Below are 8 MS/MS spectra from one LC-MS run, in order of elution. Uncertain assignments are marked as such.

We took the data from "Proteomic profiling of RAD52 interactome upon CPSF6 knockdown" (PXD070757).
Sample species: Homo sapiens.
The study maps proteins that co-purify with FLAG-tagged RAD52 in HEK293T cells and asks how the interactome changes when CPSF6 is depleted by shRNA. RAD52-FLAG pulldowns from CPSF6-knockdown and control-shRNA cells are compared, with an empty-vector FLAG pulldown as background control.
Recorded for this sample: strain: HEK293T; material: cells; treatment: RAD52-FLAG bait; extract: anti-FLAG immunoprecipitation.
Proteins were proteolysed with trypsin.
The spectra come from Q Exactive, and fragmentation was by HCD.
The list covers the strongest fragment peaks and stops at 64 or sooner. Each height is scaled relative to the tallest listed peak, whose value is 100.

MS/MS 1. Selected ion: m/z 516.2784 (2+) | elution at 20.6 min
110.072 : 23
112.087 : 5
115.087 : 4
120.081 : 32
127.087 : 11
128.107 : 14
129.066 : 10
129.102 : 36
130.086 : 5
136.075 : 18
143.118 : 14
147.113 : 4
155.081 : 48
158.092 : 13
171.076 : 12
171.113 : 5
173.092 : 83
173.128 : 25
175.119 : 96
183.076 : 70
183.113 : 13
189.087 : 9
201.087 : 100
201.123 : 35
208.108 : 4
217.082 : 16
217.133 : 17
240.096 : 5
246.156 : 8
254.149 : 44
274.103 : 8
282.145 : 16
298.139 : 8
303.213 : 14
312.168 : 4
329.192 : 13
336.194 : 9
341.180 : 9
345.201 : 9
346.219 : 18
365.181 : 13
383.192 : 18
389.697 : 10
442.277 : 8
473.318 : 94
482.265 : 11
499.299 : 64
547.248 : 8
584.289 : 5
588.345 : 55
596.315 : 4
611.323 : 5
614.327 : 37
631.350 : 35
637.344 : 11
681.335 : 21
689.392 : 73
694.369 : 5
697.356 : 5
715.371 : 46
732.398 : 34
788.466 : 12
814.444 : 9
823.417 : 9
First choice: no reliable match
Neutral mass: 1030.542 Da

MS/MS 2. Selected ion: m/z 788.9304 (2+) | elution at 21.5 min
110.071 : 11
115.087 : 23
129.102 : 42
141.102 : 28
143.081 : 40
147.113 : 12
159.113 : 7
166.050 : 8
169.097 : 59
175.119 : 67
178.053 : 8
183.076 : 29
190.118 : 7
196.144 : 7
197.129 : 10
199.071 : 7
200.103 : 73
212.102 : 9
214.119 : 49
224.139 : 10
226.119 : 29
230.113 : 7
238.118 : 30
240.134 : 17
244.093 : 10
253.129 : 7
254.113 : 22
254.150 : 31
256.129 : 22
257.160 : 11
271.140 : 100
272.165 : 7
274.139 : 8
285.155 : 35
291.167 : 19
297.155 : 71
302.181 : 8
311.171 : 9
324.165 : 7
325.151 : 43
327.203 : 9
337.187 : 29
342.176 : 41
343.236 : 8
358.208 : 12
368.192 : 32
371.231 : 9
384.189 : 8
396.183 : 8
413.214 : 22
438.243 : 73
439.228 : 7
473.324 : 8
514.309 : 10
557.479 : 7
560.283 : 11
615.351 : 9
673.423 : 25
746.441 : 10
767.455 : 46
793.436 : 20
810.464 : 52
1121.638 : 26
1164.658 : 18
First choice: AQAAAPASVPAQAPK(+43.01)R, weak
Neutral mass: 1575.846 Da
Peak labels:
175.12  y1
183.08  b2-NH3
200.10  b2
214.12  int(AAA)
238.12  int(PAS-H2O)
240.13  int(AAP)
253.13  b3-H2O
254.11  b3-NH3
256.13  int(PAS)
271.14  b3
297.16  int(PAQ)
311.17  int(AAAP)
324.17  b4-H2O
325.15  b4-NH3
342.18  b4
368.19  int(PAQA)
396.18  b5-NH3
413.21  b5
514.31  y4
793.44  y7-NH3
810.46  y7
1164.66  y11

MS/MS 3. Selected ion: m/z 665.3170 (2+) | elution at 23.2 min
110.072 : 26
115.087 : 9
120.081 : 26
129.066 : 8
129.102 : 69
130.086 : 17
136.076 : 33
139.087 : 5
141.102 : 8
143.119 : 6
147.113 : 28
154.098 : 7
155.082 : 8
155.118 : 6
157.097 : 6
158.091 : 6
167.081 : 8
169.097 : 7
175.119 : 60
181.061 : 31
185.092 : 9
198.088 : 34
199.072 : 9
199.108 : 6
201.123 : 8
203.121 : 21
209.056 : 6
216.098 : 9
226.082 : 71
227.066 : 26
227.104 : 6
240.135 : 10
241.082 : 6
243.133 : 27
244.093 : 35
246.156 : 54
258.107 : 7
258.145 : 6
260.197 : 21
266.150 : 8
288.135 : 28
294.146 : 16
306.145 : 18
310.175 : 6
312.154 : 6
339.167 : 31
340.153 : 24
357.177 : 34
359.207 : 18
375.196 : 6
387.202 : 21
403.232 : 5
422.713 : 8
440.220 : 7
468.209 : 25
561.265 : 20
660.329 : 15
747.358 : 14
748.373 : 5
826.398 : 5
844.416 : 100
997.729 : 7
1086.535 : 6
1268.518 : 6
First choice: QDLEPSVE(+57.02)EAR, moderate; alternatively QDLEPSVEE(+57.02)AR, very weak
The doubt is over which residue is modified.
Neutral mass: 1328.619 Da
Peak labels under the best match:
157.10  int(PS-CO)
158.09  y1-NH3
167.08  int(PS-H2O)
175.12  y1
185.09  int(PS)
199.11  int(EP-CO)
216.10  a2
226.08  b2-H2O
227.07  b2-NH3
227.10  int(EP)
243.13  int(LE)
244.09  b2
246.16  y2
339.17  b3-H2O
340.15  b3-NH3
357.18  b3
375.20  y3
422.71  y7 2+
468.21  b4-H2O
561.27  y4
660.33  y5
747.36  y6
826.40  y7-H2O
844.42  y7
1086.54  y9

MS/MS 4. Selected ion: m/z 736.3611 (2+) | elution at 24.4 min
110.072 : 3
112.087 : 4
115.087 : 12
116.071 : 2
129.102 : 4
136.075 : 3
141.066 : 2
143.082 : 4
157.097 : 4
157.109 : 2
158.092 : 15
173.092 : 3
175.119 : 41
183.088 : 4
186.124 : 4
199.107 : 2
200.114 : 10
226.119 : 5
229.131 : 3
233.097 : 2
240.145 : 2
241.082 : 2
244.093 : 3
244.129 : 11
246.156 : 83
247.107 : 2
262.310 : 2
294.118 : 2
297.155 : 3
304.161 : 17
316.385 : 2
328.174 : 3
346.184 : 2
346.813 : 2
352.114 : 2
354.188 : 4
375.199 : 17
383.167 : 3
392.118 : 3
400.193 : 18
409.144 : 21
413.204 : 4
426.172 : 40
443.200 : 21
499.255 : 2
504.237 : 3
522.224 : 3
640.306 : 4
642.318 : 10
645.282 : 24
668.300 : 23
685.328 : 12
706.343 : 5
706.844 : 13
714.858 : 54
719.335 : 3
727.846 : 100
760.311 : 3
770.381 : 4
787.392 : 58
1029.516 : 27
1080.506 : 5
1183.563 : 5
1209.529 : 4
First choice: (+43.01)-RQDLEPSVEEAR, strong
Elemental formula: C59H98N20O24
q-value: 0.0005
Species: Homo sapiens
Neutral mass: 1470.708 Da
Peak labels:
112.09  immonium R-NH3
157.11  y1-H2O
158.09  y1-NH3
175.12  y1
200.11  b1
229.13  y2-NH3
244.09  int(QD)
246.16  y2
328.17  b2
375.20  y3
413.20  int(EPSV)
426.17  b3-NH3
443.20  b3
504.24  y4
640.31  b11-H2O 2+
668.30  b5-NH3
685.33  b5
727.85  precursor-NH3 2+
787.39  y7
1029.52  y9
1080.51  b9-NH3
1209.53  b10-NH3

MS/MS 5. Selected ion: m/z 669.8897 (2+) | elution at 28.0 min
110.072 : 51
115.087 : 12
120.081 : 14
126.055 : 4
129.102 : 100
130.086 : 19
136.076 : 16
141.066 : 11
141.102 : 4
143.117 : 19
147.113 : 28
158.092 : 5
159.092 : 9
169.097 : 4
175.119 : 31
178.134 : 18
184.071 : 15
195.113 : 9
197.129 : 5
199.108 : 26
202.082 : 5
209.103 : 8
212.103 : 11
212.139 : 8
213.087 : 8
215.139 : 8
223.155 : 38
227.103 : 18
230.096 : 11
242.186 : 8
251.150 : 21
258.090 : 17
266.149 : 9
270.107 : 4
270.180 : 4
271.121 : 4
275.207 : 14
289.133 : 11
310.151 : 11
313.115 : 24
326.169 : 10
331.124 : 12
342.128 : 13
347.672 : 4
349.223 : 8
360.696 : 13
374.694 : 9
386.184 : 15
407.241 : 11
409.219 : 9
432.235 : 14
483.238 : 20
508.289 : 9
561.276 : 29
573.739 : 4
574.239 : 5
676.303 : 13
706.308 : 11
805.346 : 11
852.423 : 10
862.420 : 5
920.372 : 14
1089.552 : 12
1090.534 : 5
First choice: (+43.01)-GTEITHAVVIKK, very weak
Neutral mass: 1337.765 Da
Peak labels:
110.07  immonium H
129.10  y1-H2O
130.09  y1-NH3
147.11  y1
184.07  b2-H2O
202.08  b2
275.21  y2
313.12  b3-H2O
331.12  b3
852.42  b8

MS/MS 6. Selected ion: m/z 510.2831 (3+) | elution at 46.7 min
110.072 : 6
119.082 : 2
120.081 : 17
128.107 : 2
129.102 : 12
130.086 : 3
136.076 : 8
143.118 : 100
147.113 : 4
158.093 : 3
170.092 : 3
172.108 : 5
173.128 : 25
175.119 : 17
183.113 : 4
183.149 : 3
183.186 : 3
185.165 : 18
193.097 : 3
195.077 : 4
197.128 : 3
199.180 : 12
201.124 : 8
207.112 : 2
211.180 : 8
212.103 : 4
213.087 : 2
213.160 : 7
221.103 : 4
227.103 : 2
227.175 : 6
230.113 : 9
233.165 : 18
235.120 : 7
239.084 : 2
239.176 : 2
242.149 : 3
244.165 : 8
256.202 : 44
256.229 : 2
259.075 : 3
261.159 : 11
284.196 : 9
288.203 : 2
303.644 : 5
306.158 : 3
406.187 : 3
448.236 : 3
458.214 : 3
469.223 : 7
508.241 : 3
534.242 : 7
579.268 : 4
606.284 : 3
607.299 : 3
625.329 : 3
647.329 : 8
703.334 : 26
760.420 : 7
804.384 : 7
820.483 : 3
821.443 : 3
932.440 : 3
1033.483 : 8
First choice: (+57.02)-ILIVTQTPHYMR, moderate
Neutral mass: 1527.827 Da
Peak labels:
110.07  immonium H
136.08  immonium Y
143.12  a1
158.09  y1-NH3
173.13  int(VT-CO)
175.12  y1
183.11  int(VT-H2O)
185.17  int(IV-CO)
199.18  int(LI-CO)
201.12  int(VT)
212.10  int(TQ-H2O)
213.16  int(IV)
227.18  int(LI)
230.11  int(TQ)
235.12  int(PH)
256.20  a2
284.20  b2
303.64  y4 2+
306.16  y2
458.21  y7-NH3 2+
469.22  y3
508.24  y8-H2O 2+
606.28  y4
703.33  y5
804.38  y6
932.44  y7
1033.48  y8

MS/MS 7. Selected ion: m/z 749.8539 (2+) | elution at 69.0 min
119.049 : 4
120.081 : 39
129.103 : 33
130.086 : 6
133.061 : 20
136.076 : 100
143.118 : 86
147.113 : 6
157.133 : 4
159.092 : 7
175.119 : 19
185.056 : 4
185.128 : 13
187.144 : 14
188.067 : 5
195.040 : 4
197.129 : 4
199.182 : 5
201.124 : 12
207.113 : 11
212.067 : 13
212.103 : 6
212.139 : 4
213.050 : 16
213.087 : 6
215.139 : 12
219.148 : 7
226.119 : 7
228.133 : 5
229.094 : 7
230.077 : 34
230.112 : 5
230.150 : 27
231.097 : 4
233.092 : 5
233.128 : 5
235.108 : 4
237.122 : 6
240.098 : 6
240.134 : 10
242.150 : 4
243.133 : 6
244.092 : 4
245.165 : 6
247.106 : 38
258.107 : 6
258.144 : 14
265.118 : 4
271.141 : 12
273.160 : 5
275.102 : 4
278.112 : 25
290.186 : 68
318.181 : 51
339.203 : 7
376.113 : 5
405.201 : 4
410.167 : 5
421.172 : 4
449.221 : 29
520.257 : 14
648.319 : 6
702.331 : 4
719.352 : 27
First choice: (+57.02)-LFMAQALQEYNN, moderate
Neutral mass: 1497.693 Da
Peak labels:
120.08  immonium F
133.06  y1
136.08  immonium Y
143.12  a1
157.13  int(AL-CO)
185.13  int(AL)
229.09  y2-H2O
230.08  y2-NH3
230.11  int(QE-CO)
240.10  int(QE-H2O)
242.15  int(LQ)
247.11  y2
258.11  int(QE)
271.14  int(AQA)
278.11  int(YN)
290.19  a2
318.18  b2
410.17  y3
421.17  int(QEY)
449.22  b3
520.26  b4
648.32  b5
702.33  b6-NH3
719.35  b6

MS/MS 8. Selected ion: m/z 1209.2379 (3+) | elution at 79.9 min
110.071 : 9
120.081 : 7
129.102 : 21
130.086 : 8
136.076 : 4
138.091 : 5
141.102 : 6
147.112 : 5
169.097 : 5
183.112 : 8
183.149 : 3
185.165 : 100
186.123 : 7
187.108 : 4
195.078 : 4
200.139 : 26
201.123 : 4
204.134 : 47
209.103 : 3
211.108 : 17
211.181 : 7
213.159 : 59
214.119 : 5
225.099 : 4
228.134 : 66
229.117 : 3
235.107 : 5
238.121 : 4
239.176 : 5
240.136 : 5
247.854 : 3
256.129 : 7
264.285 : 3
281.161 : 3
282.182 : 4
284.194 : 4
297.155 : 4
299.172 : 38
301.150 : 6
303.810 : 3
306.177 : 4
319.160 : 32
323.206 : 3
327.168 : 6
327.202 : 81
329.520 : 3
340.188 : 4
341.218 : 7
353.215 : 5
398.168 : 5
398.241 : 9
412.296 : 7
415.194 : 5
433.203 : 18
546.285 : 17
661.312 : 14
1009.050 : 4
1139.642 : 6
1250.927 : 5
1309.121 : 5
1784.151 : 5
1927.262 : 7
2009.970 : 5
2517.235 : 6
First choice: VINLANEM(+15.99)FGYNGWAHSITQQNVDFVDLNN(+0.98)GK, strong
Elemental formula: C160H237N43O52S
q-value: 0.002
Species: Homo sapiens
Neutral mass: 3624.692 Da
Peak labels:
110.07  immonium H
120.08  immonium F
129.10  y1-H2O
130.09  y1-NH3
136.08  immonium Y
147.11  y1
183.11  int(SI-H2O)
185.17  a2
186.12  y2-H2O
187.11  y2-NH3
200.14  int(IN-CO)
201.12  int(SI)
204.13  y2
209.10  int(AH)
213.16  b2
214.12  int(NV)
225.10  int(HS)
228.13  int(IN)
229.12  int(DL)
299.17  int(NLA)
301.15  y3-H2O
319.16  y3
327.20  b3
341.22  int(INL)
415.19  y4-H2O
433.20  y4
546.29  y5
661.31  y6